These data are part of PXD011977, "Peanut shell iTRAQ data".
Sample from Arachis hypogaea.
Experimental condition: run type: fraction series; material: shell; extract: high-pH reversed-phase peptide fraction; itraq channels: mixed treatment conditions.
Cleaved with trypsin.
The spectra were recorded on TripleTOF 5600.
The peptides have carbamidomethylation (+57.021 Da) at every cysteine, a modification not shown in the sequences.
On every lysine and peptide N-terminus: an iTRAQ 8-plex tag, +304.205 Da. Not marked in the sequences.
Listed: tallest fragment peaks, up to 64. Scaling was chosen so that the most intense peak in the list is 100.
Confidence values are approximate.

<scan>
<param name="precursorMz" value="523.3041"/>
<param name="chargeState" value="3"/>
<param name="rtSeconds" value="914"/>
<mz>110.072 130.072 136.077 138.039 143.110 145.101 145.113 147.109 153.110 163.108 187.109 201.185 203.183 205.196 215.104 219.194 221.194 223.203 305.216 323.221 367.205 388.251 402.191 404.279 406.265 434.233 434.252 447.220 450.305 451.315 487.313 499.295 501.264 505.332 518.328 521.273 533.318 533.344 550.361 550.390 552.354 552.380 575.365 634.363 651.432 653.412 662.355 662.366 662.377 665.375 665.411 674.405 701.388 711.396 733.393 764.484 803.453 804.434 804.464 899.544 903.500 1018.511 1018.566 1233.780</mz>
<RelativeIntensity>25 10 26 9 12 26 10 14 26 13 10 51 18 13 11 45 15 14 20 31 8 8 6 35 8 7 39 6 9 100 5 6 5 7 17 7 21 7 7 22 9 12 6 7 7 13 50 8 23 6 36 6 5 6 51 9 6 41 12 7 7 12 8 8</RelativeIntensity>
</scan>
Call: EVEAAVDVK (99%)
Mods: only the fixed ones
Chemical formula: C55[13C]14H118N16[15N]2O22
Calculated monoisotopic mass: 1566.9078 Da
Explained intensity: 35%
Bonds covered: 8 of 8
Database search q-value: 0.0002
Residues the ladder does not order: none
Peak labels:
y1: 451.315
y2: 550.390
y3: 665.411
y4: 764.484
b1: 434.252
b2: 533.318
b3: 662.366
b4: 733.393
b5: 804.434
b6: 903.500
b7: 1018.511
y7-NH3: 1018.566
a1: 406.265
a2: 505.332
a3: 634.363